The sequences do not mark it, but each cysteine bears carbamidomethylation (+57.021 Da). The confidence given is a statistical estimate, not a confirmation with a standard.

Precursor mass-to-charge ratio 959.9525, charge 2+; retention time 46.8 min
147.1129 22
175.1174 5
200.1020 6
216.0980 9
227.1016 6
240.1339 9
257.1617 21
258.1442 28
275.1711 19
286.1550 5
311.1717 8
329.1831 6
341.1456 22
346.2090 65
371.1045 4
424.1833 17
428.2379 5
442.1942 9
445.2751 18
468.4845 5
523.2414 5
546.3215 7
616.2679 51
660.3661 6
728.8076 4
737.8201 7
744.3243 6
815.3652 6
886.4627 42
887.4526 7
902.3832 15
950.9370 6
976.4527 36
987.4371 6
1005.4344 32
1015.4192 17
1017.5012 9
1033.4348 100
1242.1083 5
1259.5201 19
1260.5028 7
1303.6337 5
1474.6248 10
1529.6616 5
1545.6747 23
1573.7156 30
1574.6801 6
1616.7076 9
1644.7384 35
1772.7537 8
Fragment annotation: 147.1129 (y1); 275.1711 (y2); 346.2090 (y3); 445.2751 (y4); 546.3215 (y5); 660.3661 (y6); 886.4627 (y8); 1017.5012 (y9); 1303.6337 (y12); 286.1550 (b2); 616.2679 (b5); 744.3243 (b6); 815.3652 (b7); 902.3832 (b8); 1033.4348 (b9); 1259.5201 (b11); 1474.6248 (b13); 737.8201 (b13(2+)); 1573.7156 (b14); 1644.7384 (b15); 257.1617 (y2-18); 258.1442 (y2-17); 329.1831 (y3-17); 1616.7076 (y15-17); 1015.4192 (b9-18); 728.8076 (b13-18(2+)); 1005.4344 (a9); 950.9370 (p-18(2+)); 200.1020 (internal QA); 216.0980 (internal NT); 227.1016 (internal PE); 341.1456 (internal PEN); 442.1942 (internal PENT)
What it could be:
1. ERNTDQASMPENTVAQK [99%]
Elemental formula: C76H127N25O31S; Monoisotopic mass: 1917.8851 Da; Matched intensity: 80%; Protein match: Myosin-10 (MYH10, P35580); Residues: 364-380; Neutral mass: 1917.890 Da; Residues the ladder does not order: E1-R2, N3-D5, P10-E11

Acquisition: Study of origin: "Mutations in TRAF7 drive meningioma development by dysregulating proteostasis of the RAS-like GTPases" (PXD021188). Sampled organism(s): Homo sapiens. Sample details: material: primary meningeal cells; extract: tryptic digest, total proteome. Peptides were generated by digestion with trypsin. Acquisition was done on Q Exactive HF.